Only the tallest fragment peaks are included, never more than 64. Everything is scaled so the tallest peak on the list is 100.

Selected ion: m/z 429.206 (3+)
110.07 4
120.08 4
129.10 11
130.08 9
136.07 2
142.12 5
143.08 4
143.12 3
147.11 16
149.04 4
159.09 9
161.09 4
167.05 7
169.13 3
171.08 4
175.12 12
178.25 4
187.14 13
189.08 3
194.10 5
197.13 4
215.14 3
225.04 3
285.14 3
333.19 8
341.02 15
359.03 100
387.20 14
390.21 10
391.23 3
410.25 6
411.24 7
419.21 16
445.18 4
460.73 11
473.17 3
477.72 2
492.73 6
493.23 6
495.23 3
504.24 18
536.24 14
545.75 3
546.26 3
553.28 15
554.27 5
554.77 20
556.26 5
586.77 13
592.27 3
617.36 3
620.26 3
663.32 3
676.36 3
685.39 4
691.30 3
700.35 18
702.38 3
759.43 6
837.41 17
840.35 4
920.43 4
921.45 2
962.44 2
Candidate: LTSM[Oxidation]HFYGWK (prob. 50%); ITSM[Oxidation]HFYGWK (prob. 50%)
Ion assignments, taking the likeliest candidate: 147.11 (y1) | 333.19 (y2) | 390.21 (y3) | 553.28 (y4) | 700.35 (y5) | 837.41 (y6) | 419.21 (y6(2+)) | 492.73 (y7(2+)) | 536.24 (y8(2+)) | 586.77 (y9(2+)) | 215.14 (b2) | 130.08 (y1-17) | 460.73 (y7-64(2+)) | 504.24 (y8-64(2+)) | 554.77 (y9-64(2+)) | 197.13 (b2-18) | 187.14 (a2) | 110.07 (imm(H)) | 120.08 (imm(F)) | 136.07 (imm(Y)) | 159.09 (imm(W)) | 493.23 (y7(2+) M+1)

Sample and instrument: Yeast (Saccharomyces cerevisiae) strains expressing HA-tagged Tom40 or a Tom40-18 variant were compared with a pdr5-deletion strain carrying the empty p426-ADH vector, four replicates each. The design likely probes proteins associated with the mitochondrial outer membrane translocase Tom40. Peptides were produced with trypsin as the protease. The peptide ions were fragmented by HCD.